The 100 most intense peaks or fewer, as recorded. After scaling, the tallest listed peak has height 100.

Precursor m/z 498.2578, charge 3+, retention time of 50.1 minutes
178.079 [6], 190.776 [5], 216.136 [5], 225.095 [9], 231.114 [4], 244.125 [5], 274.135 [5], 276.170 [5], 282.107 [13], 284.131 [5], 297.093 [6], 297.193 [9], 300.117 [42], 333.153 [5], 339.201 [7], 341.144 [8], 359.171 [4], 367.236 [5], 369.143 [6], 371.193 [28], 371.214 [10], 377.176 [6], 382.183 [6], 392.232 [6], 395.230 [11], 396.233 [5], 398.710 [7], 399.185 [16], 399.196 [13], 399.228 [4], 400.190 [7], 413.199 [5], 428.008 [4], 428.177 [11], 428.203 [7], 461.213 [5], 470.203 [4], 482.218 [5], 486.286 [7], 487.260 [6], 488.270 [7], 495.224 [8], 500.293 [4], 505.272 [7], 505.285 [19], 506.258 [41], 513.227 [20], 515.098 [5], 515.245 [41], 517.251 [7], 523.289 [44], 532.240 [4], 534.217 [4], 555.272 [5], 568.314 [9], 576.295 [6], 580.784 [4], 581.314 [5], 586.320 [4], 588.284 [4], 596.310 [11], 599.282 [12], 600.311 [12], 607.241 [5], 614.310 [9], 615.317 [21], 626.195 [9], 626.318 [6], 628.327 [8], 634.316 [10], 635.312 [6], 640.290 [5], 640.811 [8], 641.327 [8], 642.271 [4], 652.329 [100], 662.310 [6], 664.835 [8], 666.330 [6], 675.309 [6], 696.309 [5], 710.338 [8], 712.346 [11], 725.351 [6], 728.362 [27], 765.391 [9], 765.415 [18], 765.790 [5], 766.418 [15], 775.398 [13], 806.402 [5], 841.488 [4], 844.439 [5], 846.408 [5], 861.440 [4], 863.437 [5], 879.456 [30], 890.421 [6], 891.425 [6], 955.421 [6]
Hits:
1) SKPSDVNLEQTFK (very high, 99%)
Modifications: none
Formula: C65H105N17O23
Mass error: -3.6 ppm
Organism: Schizosaccharomyces pombe
Residues the ladder does not order: S1-K2, P3-D5, T11-K13
Annotated peaks: [(652.33, "y5"), (523.29, "y4"), (300.12, "int. PSD"), (506.26, "y4-17"), (515.25, "b5"), (879.46, "y7"), (371.19, "int. LEQ"), (728.36, "b7"), (765.42, "y6"), (766.42, "y6 M+1"), (282.11, "int. PSD-18"), (596.31, "b6-18"), (395.23, "y3"), (634.32, "y5-18"), (614.31, "b6"), (710.34, "b7-18"), (664.84, "b12-18^2+"), (505.27, "y4-18"), (635.31, "y5-17"), (626.32, "int. PSDVNL"), (396.23, "y3 M+1"), (216.14, "b2"), (276.17, "y2-18"), (861.44, "y7-18"), (586.32, "a6")]

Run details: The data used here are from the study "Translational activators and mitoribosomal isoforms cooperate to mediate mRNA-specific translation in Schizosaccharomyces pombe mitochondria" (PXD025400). The specimen is from Schizosaccharomyces pombe 927. The study identifies translational activators (Cbp7, Cbp8) and partners controlling Cytb and Cox1 synthesis in fission yeast mitochondria. cMyc-tagged Cbp7, Mrh5 and Ppr4 were immunoprecipitated from mitochondrial extracts, with an untagged wild type as control, and co-purifying proteins were identified by LC-MS/MS. The proteins had been digested by trypsin. Source instrument: timsTOF Pro.